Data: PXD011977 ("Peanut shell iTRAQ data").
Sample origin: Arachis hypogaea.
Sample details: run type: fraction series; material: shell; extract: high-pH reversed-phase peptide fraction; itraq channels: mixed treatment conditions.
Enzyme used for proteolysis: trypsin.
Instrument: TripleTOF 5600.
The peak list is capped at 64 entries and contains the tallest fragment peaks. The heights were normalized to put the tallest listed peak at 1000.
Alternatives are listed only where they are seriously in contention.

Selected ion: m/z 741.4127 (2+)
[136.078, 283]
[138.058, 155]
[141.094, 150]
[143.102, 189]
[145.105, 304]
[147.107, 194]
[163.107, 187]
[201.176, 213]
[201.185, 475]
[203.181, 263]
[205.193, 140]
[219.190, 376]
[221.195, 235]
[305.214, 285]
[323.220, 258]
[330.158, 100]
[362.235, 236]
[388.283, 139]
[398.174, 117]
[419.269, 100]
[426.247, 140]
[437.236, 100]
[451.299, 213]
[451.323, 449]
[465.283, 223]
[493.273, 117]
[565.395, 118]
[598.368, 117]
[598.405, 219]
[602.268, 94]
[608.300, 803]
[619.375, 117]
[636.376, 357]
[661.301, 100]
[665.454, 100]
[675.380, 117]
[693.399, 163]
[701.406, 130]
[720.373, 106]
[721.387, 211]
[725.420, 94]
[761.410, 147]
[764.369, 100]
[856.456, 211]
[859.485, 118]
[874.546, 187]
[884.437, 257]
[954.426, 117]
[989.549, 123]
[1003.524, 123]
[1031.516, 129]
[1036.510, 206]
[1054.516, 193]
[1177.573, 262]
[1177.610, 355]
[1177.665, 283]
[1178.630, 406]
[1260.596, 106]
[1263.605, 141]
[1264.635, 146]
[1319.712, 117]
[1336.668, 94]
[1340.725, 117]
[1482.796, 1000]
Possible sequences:
1. (itraq8)-GMDLYFK(itraq8), probability 98%
Chemical formula: C55[13C]14H108N14[15N]2O17S
Explained intensity: 27%
Cleavages seen: 6 of 6
Neutral mass: 1480.811 Da
Order taken from the database: none
Assigned peaks: 136.078 (immonium Y); 305.214 (cleaved tag); 362.235 (b1); 451.323 (y1); 465.283 (a2); 493.273 (b2); 608.300 (b3); 721.387 (b4); 856.456 (a5); 874.546 (y4); 884.437 (b5); 989.549 (y5); 1003.524 (a6); 1031.516 (b6)